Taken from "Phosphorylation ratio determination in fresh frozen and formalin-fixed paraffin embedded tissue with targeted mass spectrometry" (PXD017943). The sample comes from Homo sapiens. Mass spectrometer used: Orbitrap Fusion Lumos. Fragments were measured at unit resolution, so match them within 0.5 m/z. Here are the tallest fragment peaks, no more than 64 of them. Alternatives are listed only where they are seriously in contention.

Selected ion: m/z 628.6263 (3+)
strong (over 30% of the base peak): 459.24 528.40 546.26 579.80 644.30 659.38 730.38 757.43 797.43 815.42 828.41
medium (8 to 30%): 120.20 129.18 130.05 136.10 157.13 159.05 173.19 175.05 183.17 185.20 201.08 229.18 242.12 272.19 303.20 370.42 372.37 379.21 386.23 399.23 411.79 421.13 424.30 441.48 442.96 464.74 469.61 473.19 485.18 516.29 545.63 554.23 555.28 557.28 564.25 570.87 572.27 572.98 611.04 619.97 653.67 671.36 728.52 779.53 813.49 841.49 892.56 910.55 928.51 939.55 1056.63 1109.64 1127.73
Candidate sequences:
1) WGPGSSVGSLQALSSS[Phospho]QR (85%)
2) WGPGSSVGSLQALSS[Phospho]SQR (10%)
The fragments leave the site open.
Mods: phosphorylation on S16; Theoretical neutral mass: 1882.8575 Da; Error: -0.2 ppm; Intensity explained: 60%; Backbone bonds with an ion: 12 of 17; Protein: Nestin (NES, P48681); Location: 1437-1454; Protein's organism: Homo sapiens; Precursor neutral mass: 1882.857 Da; Residues the ladder does not order: W1-S5, S15-S16
Annotated peaks (best match):
| m/z | ion |
|---|---|
| 157.13 | y1-H2O+ |
| 159.05 | Imm-W |
| 175.05 | y1+ |
| 303.20 | y2+ |
| 379.21 | y6++ |
| 399.23 | b9-H2O++ |
| 459.24 | y4-H3PO4+ |
| 464.74 | b10++ |
| 485.18 | b5+ |
| 546.26 | y5-H3PO4+ |
| 557.28 | y4+ |
| 564.25 | b12++ |
| 572.27 | b6+ |
| 644.30 | y5+ |
| 659.38 | y6-H3PO4+ |
| 671.36 | b7+ |
| 728.52 | b8+ |
| 730.38 | y7-H3PO4+ |
| 757.43 | y6+ |
| 797.43 | b9-H2O+ |
| 815.42 | b9+ |
| 828.41 | y7+ |
| 928.51 | b10+ |
| 1056.63 | b11+ |
| 1109.64 | b12-H2O+ |
| 1127.73 | b12+ |